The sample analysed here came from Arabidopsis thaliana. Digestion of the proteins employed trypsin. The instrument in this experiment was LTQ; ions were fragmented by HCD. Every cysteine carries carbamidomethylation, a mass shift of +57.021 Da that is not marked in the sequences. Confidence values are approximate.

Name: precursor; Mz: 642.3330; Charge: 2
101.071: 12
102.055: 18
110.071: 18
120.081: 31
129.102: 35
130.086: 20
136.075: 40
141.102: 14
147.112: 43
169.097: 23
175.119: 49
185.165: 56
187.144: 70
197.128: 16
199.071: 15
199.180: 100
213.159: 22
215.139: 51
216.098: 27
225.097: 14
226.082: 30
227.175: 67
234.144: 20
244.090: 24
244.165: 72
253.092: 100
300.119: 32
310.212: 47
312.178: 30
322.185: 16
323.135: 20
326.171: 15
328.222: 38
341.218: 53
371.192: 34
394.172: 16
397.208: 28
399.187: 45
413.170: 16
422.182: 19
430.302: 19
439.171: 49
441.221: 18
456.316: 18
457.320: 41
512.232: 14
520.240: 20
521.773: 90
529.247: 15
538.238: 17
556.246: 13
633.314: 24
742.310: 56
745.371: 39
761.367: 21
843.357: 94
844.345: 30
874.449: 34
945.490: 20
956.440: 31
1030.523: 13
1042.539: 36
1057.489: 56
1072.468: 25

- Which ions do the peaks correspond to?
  {"102.055": "immonium E", "110.071": "immonium H", "175.119": "y_1", "199.180": "a_2", "227.175": "b_2", "310.212": "b_3-H2O", "312.178": "y_2", "328.222": "b_3", "422.182": "y_7 2+", "441.221": "y_3", "520.240": "y_9-H2O 2+", "529.247": "y_9 2+", "538.238": "y_4-H2O", "556.246": "y_4", "742.310": "y_6", "843.357": "y_7", "956.440": "y_8", "1057.489": "y_9"}

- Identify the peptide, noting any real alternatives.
  LLTLTGEDEHR
Conf.: confident